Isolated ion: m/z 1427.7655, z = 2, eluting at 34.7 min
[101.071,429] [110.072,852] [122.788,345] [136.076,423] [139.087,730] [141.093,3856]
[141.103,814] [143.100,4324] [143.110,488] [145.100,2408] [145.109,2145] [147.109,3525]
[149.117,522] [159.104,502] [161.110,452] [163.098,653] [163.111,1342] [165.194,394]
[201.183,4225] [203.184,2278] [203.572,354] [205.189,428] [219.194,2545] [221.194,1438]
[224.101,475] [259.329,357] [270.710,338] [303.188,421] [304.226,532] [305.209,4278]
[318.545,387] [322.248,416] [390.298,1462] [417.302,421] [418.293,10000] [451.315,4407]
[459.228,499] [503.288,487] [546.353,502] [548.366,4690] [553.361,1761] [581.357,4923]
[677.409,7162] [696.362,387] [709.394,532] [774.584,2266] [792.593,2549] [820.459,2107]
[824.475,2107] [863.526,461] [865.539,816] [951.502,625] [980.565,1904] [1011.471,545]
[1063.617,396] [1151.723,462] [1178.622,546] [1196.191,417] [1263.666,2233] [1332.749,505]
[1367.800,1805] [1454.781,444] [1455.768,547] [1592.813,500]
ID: (+304.21)-IYPSGEVQYLHPADGVFPEK(+304.21)
Confidence in the match: almost certain
Cleavages seen: 9 of 19
Protein's organism: Microcystis aeruginosa
Measured neutral mass: 2853.516 Da
Residues whose order the peaks leave open: P3-E6, V7-Q8, Y9-L10, H11-D14, G15-V16, P18-E19
Explained peaks: 418.293 -> b1, 677.409 -> y3, 581.357 -> b2, 451.315 -> y1, 305.209 -> intact tag, 824.475 -> y4, 980.565 -> y6, 553.361 -> a2, 390.298 -> a1, 110.072 -> Imm-H, 951.502 -> b6, 1178.622 -> b8, 1454.781 -> b10, 101.071 -> Imm-Q, 136.076 -> Imm-Y

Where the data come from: The sample was prepared from Microcystis aeruginosa. Recorded for this sample: strain: FACHB-905; material: cells; medium: BG-11 with varied phosphorus; time: 7 days; mixed conditions: phosphorus 5.4 mg/L (2 replicates), 0.054 mg/L (3 replicates), 0 mg/L (3 replicates); fraction: SCX fraction 8. For digestion, trypsin was used. Instrument: Q Exactive HF, HCD.